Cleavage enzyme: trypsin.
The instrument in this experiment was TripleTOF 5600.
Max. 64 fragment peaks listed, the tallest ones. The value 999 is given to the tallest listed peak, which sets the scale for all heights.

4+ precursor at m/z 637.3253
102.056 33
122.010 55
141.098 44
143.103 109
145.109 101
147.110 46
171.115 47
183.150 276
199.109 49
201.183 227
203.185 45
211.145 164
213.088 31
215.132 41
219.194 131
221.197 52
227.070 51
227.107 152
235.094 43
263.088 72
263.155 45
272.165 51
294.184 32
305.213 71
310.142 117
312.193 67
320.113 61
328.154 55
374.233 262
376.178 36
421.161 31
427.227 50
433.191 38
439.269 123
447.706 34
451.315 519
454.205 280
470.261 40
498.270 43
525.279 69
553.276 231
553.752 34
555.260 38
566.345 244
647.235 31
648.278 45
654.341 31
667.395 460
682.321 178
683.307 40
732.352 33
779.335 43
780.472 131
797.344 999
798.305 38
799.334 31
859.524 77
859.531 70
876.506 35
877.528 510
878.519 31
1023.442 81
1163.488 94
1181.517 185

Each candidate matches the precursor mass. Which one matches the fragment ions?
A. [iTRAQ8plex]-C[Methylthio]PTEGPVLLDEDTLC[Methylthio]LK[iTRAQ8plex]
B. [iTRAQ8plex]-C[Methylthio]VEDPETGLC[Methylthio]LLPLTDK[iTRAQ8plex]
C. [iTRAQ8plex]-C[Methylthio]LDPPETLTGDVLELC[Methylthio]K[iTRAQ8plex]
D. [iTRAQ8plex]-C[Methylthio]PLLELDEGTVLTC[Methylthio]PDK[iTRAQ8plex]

Option: B; peptide: [iTRAQ8plex]-C[Methylthio]VEDPETGLC[Methylthio]LLPLTDK[iTRAQ8plex]. Ion matches (b and y): 2 for A, 12 for B, 3 for C and 3 for D.

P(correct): 99%
Peak labels:
* 102.056 = immonium E
* 183.150 = int. LP-CO
* 211.145 = int. LP
* 213.088 = int. DP
* 235.094 = int. LC[Methylthio]-CO
* 263.088 = int. LC[Methylthio]
* 305.213 = whole tag
* 312.193 = int. PLT
* 433.191 = int. GLC[Methylthio]L
* 439.269 = y5 2+
* 451.315 = y1
* 454.205 = b1
* 525.279 = a2
* 553.276 = b2
* 566.345 = y2
* 667.395 = y3
* 682.321 = b3
* 779.335 = b4-H2O
* 780.472 = y4
* 797.344 = b4
* 859.524 = y5-H2O
* 877.528 = y5
* 1023.442 = b6
* 1163.488 = b8-H2O
* 1181.517 = b8